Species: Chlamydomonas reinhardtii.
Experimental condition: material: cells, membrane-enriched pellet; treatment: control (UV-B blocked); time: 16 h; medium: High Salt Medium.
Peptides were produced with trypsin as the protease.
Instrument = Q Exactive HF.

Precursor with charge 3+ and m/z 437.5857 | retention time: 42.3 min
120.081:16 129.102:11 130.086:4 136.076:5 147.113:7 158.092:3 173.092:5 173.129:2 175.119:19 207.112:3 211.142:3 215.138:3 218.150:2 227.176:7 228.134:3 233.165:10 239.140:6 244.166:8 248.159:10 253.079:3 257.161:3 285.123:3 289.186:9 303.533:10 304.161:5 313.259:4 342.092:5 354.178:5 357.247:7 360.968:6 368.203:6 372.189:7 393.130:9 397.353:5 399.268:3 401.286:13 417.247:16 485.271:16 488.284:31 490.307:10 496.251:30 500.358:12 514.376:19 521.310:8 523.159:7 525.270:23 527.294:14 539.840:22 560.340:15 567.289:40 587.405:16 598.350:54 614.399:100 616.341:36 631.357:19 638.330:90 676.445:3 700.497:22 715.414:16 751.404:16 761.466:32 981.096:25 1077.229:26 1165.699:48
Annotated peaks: 147.11 -> y1, 248.16 -> y2, 560.34 -> y6, 496.25 -> b4, 567.29 -> b5, 638.33 -> b6, 751.40 -> b7, 129.10 -> y1-18, 130.09 -> y1-17
Top candidate: [Formyl]-RVPDAALAGALTK
Match probability: 80%